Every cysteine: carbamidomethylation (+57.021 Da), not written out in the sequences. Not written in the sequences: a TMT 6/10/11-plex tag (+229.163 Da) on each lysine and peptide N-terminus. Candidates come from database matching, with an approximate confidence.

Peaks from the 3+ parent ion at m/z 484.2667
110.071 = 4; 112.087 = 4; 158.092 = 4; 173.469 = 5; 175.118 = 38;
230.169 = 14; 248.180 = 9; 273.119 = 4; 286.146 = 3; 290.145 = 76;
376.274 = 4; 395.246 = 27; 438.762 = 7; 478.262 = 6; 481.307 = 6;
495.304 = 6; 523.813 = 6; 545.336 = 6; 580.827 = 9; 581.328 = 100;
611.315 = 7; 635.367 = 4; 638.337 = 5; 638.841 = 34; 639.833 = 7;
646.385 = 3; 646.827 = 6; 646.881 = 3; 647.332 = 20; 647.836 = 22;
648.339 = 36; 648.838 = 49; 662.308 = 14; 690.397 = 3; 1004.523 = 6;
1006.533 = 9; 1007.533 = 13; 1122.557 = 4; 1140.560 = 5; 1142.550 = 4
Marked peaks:
112.09	R-NH3 immonium
158.09	y1-NH3
175.12	y1
230.17	tag ion
273.12	y2-NH3
290.15	y2
395.25	b3++
438.76	b4++
478.26	p-H2O+++
495.30	b5++
523.81	b6++
581.33	b7++
638.84	b8++
662.31	y6
Shortlist:
1. SKDSLGDDR (99%)
Elemental formula: C54[13C]8H105N15[15N]2O22
Precursor mass error: -3.2 ppm
Backbone bonds with an ion: 6 of 8
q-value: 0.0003
Protein: Ribosomal RNA-processing protein 1 (CTHT_0031510, G0S4M2)
Location: 245-253
Organism: Chaetomium thermophilum

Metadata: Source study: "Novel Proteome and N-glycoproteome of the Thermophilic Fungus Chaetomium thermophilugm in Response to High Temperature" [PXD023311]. The sample is from Thermochaetoides thermophila. Sample conditions: strain: CGMCC 3.17990; material: mycelium; medium: CCM medium; time: 3 days growth; temperature: 30, 50 and 55 °C mixed in one TMT set; fraction: 8. Digestion enzyme: trypsin. Instrument and fragmentation method: Q Exactive Plus, HCD.